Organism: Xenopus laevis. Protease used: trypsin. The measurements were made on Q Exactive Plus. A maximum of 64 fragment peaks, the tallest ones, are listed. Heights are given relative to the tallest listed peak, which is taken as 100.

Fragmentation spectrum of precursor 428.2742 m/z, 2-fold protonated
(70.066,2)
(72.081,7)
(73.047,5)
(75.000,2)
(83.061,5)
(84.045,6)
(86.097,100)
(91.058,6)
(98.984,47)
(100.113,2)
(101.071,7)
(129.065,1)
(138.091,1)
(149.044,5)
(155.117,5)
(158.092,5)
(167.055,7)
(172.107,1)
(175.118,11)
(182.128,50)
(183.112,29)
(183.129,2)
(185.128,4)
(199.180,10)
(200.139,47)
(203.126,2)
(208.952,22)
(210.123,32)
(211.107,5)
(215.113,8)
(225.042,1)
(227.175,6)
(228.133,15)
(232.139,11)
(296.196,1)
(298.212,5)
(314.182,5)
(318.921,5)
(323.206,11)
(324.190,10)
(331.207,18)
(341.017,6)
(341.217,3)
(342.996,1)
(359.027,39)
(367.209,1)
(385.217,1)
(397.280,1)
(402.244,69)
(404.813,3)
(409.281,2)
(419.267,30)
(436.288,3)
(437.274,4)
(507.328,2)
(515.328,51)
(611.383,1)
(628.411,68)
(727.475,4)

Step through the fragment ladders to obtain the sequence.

A precursor at m/z 428.2742 with charge 2+ means a neutral mass of 854.534 Da.

With water plus a proton (19.018) as the starting point, the y ladder from the C-terminus reads:
y1 175.118: +156.100 = R
y2 232.139: +57.021 = G
y3 331.207: +99.068 = V
y4 402.244: +71.037 = A
y5 515.328: +113.084 = L/I
y6 628.411: +113.083 = L/I
y7 727.475: +99.064 = V
Whole peptide (MH+) minus the last y ion: 128.07 = Q

b ions, from the N-terminus, starting at a proton (1.007):
b2 228.133: +227.126 = possibly A + R, or L/I + N, or Q + V (order not shown)
b3 341.217: +113.084 = L/I

The assignment is QVLLAVGR, and calculation gives its mass as 854.534 Da. Note that the steps do not separate L from I.

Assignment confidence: secure
Fragment annotation: 175.118 is y1, 232.139 is y2, 331.207 is y3, 402.244 is y4, 515.328 is y5, 628.411 is y6, 727.475 is y7, 228.133 is b2, 341.217 is b3, 158.092 is y1-NH3, 215.113 is y2-NH3, 314.182 is y3-NH3, 385.217 is y4-NH3, 611.383 is y6-NH3, 210.123 is b2-H2O, 211.107 is b2-NH3, 323.206 is b3-H2O, 324.190 is b3-NH3, 436.288 is b4-H2O, 437.274 is b4-NH3, 507.328 is b5-H2O, 101.071 is a1, 200.139 is a2, 419.267 is precursor-H2O++, 185.128 is int. LA, 199.180 is int. LL-CO, 227.175 is int. LL, 298.212 is int. LLA, 397.280 is int. VLLA, 72.081 is imm(V), 84.045 is imm(Q-NH3), 86.097 is imm(L/I)